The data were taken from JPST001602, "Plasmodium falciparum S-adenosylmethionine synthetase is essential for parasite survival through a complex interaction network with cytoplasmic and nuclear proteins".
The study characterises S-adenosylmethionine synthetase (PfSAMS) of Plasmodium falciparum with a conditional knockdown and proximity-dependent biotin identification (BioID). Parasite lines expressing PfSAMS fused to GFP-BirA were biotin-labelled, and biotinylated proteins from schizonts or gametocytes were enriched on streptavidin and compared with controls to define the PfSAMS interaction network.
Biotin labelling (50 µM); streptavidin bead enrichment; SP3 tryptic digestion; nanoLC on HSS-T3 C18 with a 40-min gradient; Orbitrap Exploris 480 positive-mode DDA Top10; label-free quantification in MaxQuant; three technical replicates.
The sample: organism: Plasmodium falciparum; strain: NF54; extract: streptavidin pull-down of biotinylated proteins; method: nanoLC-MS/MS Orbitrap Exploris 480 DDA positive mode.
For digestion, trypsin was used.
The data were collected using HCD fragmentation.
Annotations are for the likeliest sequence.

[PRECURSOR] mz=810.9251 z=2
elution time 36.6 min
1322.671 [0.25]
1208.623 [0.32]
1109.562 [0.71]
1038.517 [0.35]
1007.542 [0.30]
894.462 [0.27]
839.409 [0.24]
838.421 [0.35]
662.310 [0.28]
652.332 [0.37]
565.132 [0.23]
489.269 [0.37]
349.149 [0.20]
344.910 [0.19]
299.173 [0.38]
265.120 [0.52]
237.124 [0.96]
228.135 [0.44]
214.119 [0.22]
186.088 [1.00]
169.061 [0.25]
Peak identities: 489.269: y4, 652.332: y5, 838.421: y6, 1038.517: y8, 1109.562: y9, 1208.623: y10, 1322.671: y11, 186.088: b2, 299.173: b3, 169.061: b2-NH3, 214.119: int NV, 228.135: int NI
Sequence: ANINVASIWYLDNK
Probability correct: 0.99
Next best: none found
Chemical formula: C74H113N19O22
Theoretical neutral mass: 1619.8308 Da
Precursor error: +3.0 ppm
Cleavages seen: 8 of 13
Neutral mass: 1619.836 Da